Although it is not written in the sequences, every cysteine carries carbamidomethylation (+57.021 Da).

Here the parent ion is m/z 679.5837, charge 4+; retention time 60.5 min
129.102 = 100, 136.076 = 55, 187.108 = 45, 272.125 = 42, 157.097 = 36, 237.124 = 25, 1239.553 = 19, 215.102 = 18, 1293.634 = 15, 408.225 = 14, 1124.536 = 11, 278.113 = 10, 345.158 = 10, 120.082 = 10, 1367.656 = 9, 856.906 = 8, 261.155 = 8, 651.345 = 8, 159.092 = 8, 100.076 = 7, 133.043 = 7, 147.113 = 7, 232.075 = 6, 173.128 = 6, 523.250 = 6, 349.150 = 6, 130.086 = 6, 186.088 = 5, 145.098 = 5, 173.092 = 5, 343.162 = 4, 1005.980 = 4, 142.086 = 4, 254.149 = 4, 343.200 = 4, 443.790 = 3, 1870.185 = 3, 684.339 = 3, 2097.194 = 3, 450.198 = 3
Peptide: GVDVATYNALCAIKDGTWEKDFGGK
Estimated probability: 90%
Chemical formula: C120H183N31O39S
Intensity explained: 84%
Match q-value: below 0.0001
Protein: BMP family ABC transporter substrate-binding protein (FUT82_12460, A0AAE6M7N3)
Observed mass: 2714.306 Da
Peaks accounted for: 129.102 a2 | 136.076 Imm-Y | 187.108 y2-NH3 | 272.125 b3 | 157.097 b2 | 1239.553 y11 | 215.102 internal VD | 408.225 y4 | 1124.536 y10 | 278.113 internal YN | 345.158 internal ALC | 120.082 Imm-F | 1367.656 y12 | 261.155 y3 | 651.345 y6 | 159.092 Imm-W | 133.043 Imm-C(cam) | 147.113 y1 | 232.075 internal CA | 523.250 y5 | 349.150 internal YNA | 130.086 y1-NH3 | 186.088 internal NA | 145.098 internal AT-CO | 173.092 internal AT | 684.339 y12²⁺ | 450.198 internal ATYN

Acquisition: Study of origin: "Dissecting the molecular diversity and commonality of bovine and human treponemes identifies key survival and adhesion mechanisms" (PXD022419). Sample details: material: cell pellet. Digest: trypsin. Instrument of acquisition: Q Exactive.